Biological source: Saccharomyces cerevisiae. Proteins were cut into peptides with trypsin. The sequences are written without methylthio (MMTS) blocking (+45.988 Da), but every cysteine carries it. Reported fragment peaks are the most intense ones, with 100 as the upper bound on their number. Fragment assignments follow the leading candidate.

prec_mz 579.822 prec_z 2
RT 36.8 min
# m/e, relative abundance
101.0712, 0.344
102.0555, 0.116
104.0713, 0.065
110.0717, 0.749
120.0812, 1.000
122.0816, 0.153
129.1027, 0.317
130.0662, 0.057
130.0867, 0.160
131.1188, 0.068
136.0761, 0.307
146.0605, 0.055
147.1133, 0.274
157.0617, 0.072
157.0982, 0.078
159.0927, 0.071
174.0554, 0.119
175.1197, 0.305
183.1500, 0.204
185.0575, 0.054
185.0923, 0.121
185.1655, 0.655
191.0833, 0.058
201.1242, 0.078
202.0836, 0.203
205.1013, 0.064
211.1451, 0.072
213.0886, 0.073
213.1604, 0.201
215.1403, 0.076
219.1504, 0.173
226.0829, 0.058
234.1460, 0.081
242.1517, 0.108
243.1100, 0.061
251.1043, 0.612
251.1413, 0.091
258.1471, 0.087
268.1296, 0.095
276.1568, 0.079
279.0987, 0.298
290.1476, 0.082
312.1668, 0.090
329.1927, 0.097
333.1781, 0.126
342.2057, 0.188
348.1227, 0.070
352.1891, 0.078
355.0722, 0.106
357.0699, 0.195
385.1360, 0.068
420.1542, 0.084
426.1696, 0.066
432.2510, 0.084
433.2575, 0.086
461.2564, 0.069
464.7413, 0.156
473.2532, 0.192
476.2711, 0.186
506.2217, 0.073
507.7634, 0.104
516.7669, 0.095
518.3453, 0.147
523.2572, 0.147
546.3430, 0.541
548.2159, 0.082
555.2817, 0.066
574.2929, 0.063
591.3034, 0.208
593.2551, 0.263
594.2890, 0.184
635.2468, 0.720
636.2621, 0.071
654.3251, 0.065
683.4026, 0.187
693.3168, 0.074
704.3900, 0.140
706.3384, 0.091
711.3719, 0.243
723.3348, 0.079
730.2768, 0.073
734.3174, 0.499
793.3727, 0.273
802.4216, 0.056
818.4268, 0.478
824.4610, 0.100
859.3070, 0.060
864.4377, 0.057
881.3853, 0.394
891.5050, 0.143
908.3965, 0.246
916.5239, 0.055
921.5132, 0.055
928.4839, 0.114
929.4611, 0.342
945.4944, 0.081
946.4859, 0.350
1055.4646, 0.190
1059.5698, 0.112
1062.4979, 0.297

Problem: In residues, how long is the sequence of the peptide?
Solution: 10 residues in total.

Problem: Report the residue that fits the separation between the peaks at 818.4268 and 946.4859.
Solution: The residue mass of glutamine (Q) is 128.0586, which matches the gap of 128.0591.

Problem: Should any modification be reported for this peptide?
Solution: No modification to report.

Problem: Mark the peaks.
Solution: 101.0712 Imm-Q | 102.0555 Imm-E | 129.1027 y1-18 | 130.0867 y1-17 | 147.1133 y1 | 185.1655 a2 | 213.1604 b2 | 258.1471 y2-18 | 276.1568 y2 | 464.7413 y8-18^2 | 476.2711 y4 | 591.3034 y5 | 704.3900 y6 | 818.4268 y7 | 928.4839 y8-18 | 929.4611 y8-17 | 946.4859 y8 | 1059.5698 y9

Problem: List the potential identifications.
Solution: VLQNLDSLEK
Confidence: 99%

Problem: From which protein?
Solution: Exocyst complex component SEC15 (SEC15, P22224), residues 194 to 203.

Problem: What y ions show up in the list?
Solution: y1, y2, y4, y5, y6, y7, y8 and y9.

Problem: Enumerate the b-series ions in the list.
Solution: b2.

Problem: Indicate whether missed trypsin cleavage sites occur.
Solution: Missed sites: 0.